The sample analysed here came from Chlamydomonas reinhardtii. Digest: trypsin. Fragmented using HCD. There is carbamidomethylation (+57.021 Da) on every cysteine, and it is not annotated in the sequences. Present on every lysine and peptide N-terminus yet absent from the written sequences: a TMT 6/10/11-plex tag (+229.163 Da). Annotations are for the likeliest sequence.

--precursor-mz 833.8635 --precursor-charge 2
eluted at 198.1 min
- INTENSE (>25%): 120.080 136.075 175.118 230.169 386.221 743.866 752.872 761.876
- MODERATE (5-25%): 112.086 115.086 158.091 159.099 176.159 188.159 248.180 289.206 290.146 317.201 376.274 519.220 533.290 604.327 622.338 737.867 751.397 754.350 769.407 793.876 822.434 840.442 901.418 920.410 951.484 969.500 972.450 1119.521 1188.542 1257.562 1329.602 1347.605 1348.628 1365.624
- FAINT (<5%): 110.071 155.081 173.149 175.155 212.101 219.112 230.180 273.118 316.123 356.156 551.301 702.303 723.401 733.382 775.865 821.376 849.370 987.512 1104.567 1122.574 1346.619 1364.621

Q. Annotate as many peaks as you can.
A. 230.169 is tag ion, 175.118 is y1, 136.075 is imm(Y), 386.221 is b2-H3PO4, 120.080 is imm(F), 317.201 is b1, 533.290 is b3-H3PO4, 1119.521 is y9-CH4SO, 822.434 is b6-H3PO4, 112.086 is imm(R-NH3), 289.206 is a1, 751.397 is b5-H3PO4, 901.418 is y7-CH4SO, 920.410 is b6, 972.450 is y8-CH4SO, 158.091 is y1-NH3, 754.350 is y6-CH4SO, 290.146 is y2, 604.327 is b4-H3PO4, 969.500 is b7-H3PO4, 273.118 is y2-NH3, 849.370 is b5, 702.303 is b4, 821.376 is a5

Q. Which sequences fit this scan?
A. {"SS(ph)FAFAFYM(ox)DR": "98%"}

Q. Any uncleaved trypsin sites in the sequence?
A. Missed sites: 0.

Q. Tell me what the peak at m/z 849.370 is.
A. Assignment for m/z 849.370: b5, i.e. the first 5 residues (SSFAF), charge 1+.

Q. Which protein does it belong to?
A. Elongation factor Tu, chloroplastic (CHLRE_12g498600v5, A0A2K3D3E1), residues 91 to 101; the same sequence is also encoded elsewhere (other genes: 2).

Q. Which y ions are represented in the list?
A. y1 and y2.